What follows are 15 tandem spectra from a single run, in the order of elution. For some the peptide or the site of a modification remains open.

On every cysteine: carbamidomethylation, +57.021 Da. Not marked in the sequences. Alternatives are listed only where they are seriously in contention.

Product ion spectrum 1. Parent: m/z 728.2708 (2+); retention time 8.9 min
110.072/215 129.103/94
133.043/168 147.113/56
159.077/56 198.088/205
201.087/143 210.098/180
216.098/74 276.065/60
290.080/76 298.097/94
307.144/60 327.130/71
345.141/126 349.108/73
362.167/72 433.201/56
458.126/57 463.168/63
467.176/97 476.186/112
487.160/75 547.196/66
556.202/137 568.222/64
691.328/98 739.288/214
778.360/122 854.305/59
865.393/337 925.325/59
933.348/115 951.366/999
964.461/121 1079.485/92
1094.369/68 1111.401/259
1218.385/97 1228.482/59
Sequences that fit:
1. GSAECPDGNTCCK (prob. 99%)
Interpreted peaks: 951.366 (y8), 1111.401 (y9), 739.288 (y6), 198.088 (b3-H2O), 133.043 (imm C(cam)), 201.087 (internal-AE), 556.202 (y9²⁺), 345.141 (b4), 933.348 (y8-H2O), 476.186 (y8²⁺), 467.176 (y3), 129.103 (y1-H2O), 290.080 (internal-EC), 487.160 (b5-H2O), 216.098 (b3), 327.130 (b4-H2O), 1094.369 (y9-NH3), 547.196 (y9-H2O²⁺), 568.222 (y4), 307.144 (y2), 854.305 (y7), 159.077 (internal-SA), 147.113 (y1)

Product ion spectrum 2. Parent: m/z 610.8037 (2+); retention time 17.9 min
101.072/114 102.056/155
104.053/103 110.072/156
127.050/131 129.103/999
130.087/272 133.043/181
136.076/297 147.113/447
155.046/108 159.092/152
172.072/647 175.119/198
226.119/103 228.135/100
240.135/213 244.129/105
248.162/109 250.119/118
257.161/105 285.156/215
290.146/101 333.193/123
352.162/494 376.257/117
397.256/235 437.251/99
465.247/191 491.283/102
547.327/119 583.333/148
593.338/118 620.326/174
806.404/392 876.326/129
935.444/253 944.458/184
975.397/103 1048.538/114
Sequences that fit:
1. GNLEWEDKTK selected as M+1 (prob. 99%)
Interpreted peaks: 129.103 (y1-H2O), 172.072 (b2), 147.113 (y1), 806.404 (y6), 130.087 (y1-NH3), 935.444 (y7), 285.156 (b3), 620.326 (y5), 102.056 (imm E), 159.092 (imm W), 376.257 (y3), 1048.538 (y8), 248.162 (y2), 155.046 (b2-NH3), 257.161 (a3), 491.283 (y4)

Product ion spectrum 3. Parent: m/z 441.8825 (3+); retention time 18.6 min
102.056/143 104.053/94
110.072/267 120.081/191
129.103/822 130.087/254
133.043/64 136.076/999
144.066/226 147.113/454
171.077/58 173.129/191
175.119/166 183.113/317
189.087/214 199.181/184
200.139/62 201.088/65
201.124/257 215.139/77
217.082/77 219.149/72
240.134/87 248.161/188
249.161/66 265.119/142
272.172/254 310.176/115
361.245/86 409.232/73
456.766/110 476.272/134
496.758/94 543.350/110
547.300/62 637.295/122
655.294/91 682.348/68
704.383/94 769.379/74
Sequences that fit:
1. DTNCKDIDLTK selected as M+1 (prob. 99%)
Interpreted peaks: 129.103 (y1-H2O), 147.113 (y1), 130.087 (y1-NH3), 189.087 (a2), 248.161 (y2), 476.272 (y4), 496.758 (y8²⁺), 704.383 (y6), 361.245 (y3), 217.082 (b2), 133.043 (imm C(cam))

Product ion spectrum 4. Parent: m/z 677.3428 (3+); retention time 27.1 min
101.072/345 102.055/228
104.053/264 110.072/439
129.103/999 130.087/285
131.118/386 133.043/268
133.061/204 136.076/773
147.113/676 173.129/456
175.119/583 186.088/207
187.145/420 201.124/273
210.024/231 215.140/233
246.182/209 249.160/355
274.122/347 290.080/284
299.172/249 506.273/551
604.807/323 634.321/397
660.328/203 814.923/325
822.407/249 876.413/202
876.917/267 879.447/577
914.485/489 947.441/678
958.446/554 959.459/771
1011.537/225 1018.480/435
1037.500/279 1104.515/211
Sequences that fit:
1. RLSTESSADAPPGHIFSTR selected as M+1 (prob. 60%)
Interpreted peaks: 947.441 (b9), 175.119 (y1), 506.273 (y9²⁺), 914.485 (y8), 110.072 (imm H), 1018.480 (b10), 102.055 (imm E), 1011.537 (y9)

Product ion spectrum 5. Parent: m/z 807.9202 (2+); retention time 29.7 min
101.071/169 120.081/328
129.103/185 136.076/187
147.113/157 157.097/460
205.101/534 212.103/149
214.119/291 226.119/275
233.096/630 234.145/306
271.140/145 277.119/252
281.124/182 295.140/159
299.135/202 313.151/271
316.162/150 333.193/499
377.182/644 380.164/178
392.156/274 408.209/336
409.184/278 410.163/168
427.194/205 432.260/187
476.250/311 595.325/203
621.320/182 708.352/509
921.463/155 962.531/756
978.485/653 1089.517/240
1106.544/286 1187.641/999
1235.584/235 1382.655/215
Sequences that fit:
1. GGPSQPQPQVQYISK selected as M+1 (prob. 90%)
Interpreted peaks: 1187.641 (y10), 962.531 (y8), 234.145 (y2), 409.184 (b5-H2O), 313.151 (internal-PSQ), 427.194 (b5), 299.135 (b4), 136.076 (imm Y), 129.103 (y1-H2O), 621.320 (y5-NH3), 281.124 (b4-H2O), 101.071 (imm Q), 410.163 (b5-NH3), 295.140 (internal-PSQ-H2O), 147.113 (y1), 212.103 (b3), 271.140 (a4)

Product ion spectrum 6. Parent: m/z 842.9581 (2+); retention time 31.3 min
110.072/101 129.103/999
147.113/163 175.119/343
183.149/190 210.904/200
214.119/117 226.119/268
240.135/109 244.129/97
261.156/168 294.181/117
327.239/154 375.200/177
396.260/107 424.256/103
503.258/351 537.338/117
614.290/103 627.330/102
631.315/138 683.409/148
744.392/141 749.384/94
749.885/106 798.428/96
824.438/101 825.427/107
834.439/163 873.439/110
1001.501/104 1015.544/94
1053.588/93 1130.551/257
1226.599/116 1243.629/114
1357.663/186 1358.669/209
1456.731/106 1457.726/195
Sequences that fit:
1. KVVNLEQELQGANNK selected as M+1 (prob. 99%)
Interpreted peaks: 129.103 (y1-H2O), 503.258 (y5), 1130.551 (y10), 1358.669 (y12 isotope), 1457.726 (y13 isotope), 1357.663 (y12), 375.200 (y3), 261.156 (y2), 147.113 (y1), 327.239 (b3), 683.409 (b6), 744.392 (y7), 631.315 (y6), 214.119 (internal-VN), 537.338 (b5-NH3), 1226.599 (y11-NH3), 1243.629 (y11), 873.439 (y8), 1456.731 (y13), 1001.501 (y9), 614.290 (y6-NH3), 424.256 (b4-NH3), 244.129 (y2-NH3), 1053.588 (b9)

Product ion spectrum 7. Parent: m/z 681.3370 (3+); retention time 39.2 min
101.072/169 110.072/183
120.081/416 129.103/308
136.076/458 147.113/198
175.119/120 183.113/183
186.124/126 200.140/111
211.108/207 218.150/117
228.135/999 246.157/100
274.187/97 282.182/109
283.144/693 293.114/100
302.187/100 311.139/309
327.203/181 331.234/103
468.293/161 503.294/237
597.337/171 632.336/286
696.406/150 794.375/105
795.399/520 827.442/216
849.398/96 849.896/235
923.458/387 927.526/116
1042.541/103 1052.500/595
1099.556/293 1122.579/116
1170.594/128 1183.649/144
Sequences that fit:
1. INVQNSDTAGSQMVEHLAK (prob. 75%)
Interpreted peaks: 228.135 (b2), 129.103 (y1-H2O), 1099.556 (y10), 849.896 (y16-NH3²⁺), 827.442 (y7), 211.108 (b2-NH3), 147.113 (y1), 110.072 (imm H), 327.203 (b3), 597.337 (y5), 101.072 (imm Q), 468.293 (y4), 696.406 (y6), 1170.594 (y11), 218.150 (y2), 200.140 (a2), 794.375 (y15²⁺), 331.234 (y3), 1042.541 (y9), 849.398 (y16-H2O²⁺)

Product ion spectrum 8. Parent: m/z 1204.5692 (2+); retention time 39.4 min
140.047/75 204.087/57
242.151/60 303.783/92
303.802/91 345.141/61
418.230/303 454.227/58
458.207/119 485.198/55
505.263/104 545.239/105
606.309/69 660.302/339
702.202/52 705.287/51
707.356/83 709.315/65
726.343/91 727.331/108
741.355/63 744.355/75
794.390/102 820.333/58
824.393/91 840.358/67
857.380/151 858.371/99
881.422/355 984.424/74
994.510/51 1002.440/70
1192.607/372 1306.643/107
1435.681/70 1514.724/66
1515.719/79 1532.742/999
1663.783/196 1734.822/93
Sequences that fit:
1. GIATENSAMPENPTISSTTSPSSK selected as M+1 (prob. 99%)
Interpreted peaks: 1532.742 (y15), 1192.607 (y12), 881.422 (y9), 418.230 (y4), 1663.783 (y16), 857.380 (b9-H2O), 727.331 (b8-NH3), 1306.643 (y13), 505.263 (y5), 794.390 (y8), 858.371 (b9-NH3), 1734.822 (y17), 726.343 (b8-H2O), 707.356 (y7), 1515.719 (y15-NH3), 744.355 (b8), 1435.681 (y14), 606.309 (y6), 1514.724 (y15-H2O), 345.141 (internal-TEN), 242.151 (b3), 454.227 (b5-H2O), 994.510 (y10)

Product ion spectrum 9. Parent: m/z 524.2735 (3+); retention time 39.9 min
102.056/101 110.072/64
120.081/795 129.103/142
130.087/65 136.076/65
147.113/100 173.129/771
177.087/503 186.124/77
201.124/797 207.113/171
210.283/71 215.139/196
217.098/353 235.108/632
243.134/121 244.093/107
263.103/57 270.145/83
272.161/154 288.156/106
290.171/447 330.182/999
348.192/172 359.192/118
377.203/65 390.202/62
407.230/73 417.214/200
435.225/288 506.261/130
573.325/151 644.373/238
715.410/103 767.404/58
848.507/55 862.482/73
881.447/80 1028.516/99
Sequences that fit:
1. LEFDTTFAPNTGKK selected as M+2 (prob. 90%)
Interpreted peaks: 120.081 (imm F), 644.373 (y6), 215.139 (a2), 129.103 (y1-H2O), 243.134 (b2), 715.410 (y7), 102.056 (imm E), 147.113 (y1), 862.482 (y8), 130.087 (y1-NH3), 390.202 (b3)

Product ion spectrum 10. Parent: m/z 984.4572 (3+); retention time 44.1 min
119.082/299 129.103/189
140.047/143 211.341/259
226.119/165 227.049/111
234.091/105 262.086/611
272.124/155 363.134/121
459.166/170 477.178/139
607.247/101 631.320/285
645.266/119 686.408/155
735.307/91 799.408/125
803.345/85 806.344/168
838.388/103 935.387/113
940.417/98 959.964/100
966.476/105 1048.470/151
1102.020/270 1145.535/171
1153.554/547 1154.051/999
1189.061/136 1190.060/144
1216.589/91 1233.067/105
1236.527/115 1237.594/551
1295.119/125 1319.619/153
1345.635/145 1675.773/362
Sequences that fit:
1. GGTGTISSSPGPAYGSVEEPHEFGSGSLSAK selected as M+1 (prob. 60%)
Interpreted peaks: 1102.020 (y22²⁺), 129.103 (y1-H2O), 1145.535 (y23²⁺), 1345.635 (y13), 1189.061 (y24²⁺), 1216.589 (y12)

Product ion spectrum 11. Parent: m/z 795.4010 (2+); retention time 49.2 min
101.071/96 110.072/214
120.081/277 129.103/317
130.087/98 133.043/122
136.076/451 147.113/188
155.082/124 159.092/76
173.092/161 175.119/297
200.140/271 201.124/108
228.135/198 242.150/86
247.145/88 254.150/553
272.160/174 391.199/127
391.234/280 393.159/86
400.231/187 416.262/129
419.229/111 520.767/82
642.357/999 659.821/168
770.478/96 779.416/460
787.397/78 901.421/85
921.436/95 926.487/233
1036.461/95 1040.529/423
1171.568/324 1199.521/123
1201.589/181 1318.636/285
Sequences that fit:
1. ATVFMNFHPELQR (prob. 99%)
Interpreted peaks: 642.357 (y5), 254.150 (b3-H2O), 779.416 (y6), 1040.529 (y8), 1171.568 (y9), 175.119 (y1), 1318.636 (y10), 391.234 (a4), 120.081 (imm F), 926.487 (y7), 110.072 (imm H), 272.160 (b3), 659.821 (y10²⁺), 173.092 (b2), 416.262 (y3), 155.082 (b2-H2O), 419.229 (b4), 201.124 (internal-TV), 101.071 (imm Q), 247.145 (internal-VF), 242.150 (internal-LQ), 393.159 (internal-FMN), 520.767 (y8²⁺)

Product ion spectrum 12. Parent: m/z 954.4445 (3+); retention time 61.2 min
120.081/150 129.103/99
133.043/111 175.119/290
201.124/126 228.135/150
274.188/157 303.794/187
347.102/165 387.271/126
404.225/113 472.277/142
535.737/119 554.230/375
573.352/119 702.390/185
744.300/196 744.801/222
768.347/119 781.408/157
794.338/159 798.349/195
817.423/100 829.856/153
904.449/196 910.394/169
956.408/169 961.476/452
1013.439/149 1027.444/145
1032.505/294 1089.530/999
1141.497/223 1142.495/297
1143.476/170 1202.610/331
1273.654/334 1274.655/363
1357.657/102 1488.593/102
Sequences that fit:
1. HSTNNPFSQGACEGVALGAGSN[+0.9840]EWIVR selected as M+2 (prob. 90%)
Interpreted peaks: 1089.530 (y10), 961.476 (y8), 554.230 (b5), 1274.655 (y12 isotope), 1273.654 (y12), 1202.610 (y11), 1142.495 (b11 isotope), 1032.505 (y9), 175.119 (y1), 1141.497 (b11), 744.801 (b14²⁺ isotope), 744.300 (b14²⁺), 904.449 (y7), 798.349 (b7), 702.390 (y5), 347.102 (internal-CEG), 274.188 (y2), 120.081 (imm F), 228.135 (internal-GVA), 1013.439 (b9), 387.271 (y3), 573.352 (y4), 535.737 (b10²⁺), 133.043 (imm C(cam)), 817.423 (y6)

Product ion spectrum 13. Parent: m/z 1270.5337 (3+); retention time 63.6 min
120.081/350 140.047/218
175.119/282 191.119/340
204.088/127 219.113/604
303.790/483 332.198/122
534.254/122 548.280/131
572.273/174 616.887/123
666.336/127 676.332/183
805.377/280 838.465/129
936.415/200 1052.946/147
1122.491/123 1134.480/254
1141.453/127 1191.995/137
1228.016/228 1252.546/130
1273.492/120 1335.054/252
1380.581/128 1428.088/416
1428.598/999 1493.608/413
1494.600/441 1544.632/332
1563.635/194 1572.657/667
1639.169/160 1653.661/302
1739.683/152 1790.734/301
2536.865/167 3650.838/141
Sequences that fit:
1. AFIDSMGTMGENTADYSQVHGSEEEWMEQQSSAR selected as M+1 (prob. 99%)
Interpreted peaks: 1428.598 (y25²⁺ isotope), 1572.657 (y28²⁺), 219.113 (b2), 1428.088 (y25²⁺), 1493.608 (y26²⁺), 120.081 (imm F), 191.119 (a2), 1653.661 (y14), 1790.734 (y15), 175.119 (y1), 805.377 (y7), 1134.480 (y19²⁺), 1335.054 (y23²⁺), 936.415 (y8), 1563.635 (y28-H2O²⁺), 676.332 (y6), 1052.946 (y18²⁺), 1191.995 (y20²⁺), 548.280 (y5), 1380.581 (y11), 1122.491 (y9), 534.254 (b5), 332.198 (b3)

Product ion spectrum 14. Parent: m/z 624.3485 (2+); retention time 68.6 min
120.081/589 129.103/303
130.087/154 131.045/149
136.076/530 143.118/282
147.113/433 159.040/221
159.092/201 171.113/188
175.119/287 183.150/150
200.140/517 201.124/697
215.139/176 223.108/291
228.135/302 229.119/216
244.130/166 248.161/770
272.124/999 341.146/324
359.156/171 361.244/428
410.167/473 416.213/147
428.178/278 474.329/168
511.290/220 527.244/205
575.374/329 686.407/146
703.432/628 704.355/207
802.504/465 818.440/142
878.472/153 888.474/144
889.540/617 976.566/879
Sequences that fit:
1. [+43.0058]-DLSSVQTLITK (prob. 90%)
Interpreted peaks: 272.124 (b2), 976.566 (y9), 248.161 (y2), 201.124 (internal-LS), 703.432 (y6), 889.540 (y8), 200.140 (internal-VQ-CO), 802.504 (y7), 147.113 (y1), 361.244 (y3), 575.374 (y5), 341.146 (b3-H2O), 129.103 (y1-H2O), 228.135 (internal-VQ), 428.178 (b4-H2O), 159.040 (b1), 527.244 (b5-H2O), 215.139 (internal-TL), 359.156 (b3), 474.329 (y4), 244.130 (a2), 130.087 (y1-NH3), 131.045 (a1), 416.213 (internal-SVQT), 686.407 (y6-NH3)

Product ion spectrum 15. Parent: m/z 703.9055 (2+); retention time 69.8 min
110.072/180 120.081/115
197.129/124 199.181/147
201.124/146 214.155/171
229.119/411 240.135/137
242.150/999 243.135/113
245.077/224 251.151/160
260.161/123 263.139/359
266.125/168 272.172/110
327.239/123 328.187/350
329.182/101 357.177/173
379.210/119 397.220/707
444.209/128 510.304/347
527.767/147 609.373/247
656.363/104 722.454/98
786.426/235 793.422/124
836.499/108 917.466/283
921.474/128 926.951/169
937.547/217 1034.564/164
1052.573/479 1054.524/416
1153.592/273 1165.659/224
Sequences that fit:
1. AGIIDTNLVLHQL (prob. 99%)
Interpreted peaks: 242.150 (b3), 397.220 (y3), 1052.573 (y9), 229.119 (internal-ID), 510.304 (y4), 609.373 (y5), 1165.659 (y10), 937.547 (y8), 110.072 (imm H), 214.155 (a3), 266.125 (internal-HQ), 1034.564 (y9-H2O), 251.151 (internal-LH), 201.124 (internal-ID-CO), 444.209 (internal-IDTN), 260.161 (y2), 379.210 (y3-H2O), 243.135 (y2-NH3), 836.499 (y7), 329.182 (internal-TNL), 722.454 (y6)

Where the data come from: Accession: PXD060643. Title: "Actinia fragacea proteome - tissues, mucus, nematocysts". This one is from Actinia fragacea. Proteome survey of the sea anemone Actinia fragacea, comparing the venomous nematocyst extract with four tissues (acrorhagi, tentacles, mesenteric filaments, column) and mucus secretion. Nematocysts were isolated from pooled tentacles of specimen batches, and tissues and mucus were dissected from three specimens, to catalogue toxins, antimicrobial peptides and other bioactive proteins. Recorded for this sample: extract: SDT buffer protein extract, trypsin digest. The digesting enzyme was trypsin. Note that the data were acquired on Q Exactive HF with HCD fragmentation.